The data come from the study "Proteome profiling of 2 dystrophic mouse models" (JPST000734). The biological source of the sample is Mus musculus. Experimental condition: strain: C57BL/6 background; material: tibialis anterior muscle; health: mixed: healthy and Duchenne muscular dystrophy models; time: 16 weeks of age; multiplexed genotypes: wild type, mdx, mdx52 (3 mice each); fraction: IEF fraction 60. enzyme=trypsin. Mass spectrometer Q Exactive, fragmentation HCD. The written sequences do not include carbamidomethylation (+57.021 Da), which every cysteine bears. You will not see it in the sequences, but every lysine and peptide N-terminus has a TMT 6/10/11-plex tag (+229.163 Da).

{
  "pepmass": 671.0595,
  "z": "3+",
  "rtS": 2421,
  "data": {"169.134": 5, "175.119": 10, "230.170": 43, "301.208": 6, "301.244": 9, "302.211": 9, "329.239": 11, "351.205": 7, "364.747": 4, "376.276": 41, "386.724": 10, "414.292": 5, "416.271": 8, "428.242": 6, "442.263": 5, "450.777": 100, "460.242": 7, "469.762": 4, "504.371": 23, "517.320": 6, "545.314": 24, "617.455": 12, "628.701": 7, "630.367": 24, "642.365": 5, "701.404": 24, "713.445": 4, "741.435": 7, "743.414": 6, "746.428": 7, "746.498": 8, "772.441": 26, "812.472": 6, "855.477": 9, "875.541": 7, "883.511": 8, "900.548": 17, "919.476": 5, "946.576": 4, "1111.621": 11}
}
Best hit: VSEPVAALDPAEKAR, probability 99%
Mods: only the fixed ones
Calculated monoisotopic mass: 2010.1515 Da
Explained intensity: 53%
Bonds covered: 10 of 14
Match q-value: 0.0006
Protein: Myomesin-1 (Myom1, Q62234)
Residues: 578-592
Organism: Mus musculus
Observed mass: 2010.157 Da
Identified fragments:
| m/z | ion |
|---|---|
| 175.12 | y1 |
| 302.21 | y3++ |
| 900.55 | y6 |
| 450.78 | y6++ |
| 329.24 | b1 |
| 416.27 | b2 |
| 545.31 | b3 |
| 642.37 | b4 |
| 741.44 | b5 |
| 812.47 | b6 |
| 883.51 | b7 |
| 1111.62 | b9 |
| 442.26 | y6-NH3++ |
| 301.24 | a1 |
| 517.32 | a3 |
| 713.45 | a5 |
| 230.17 | whole tag |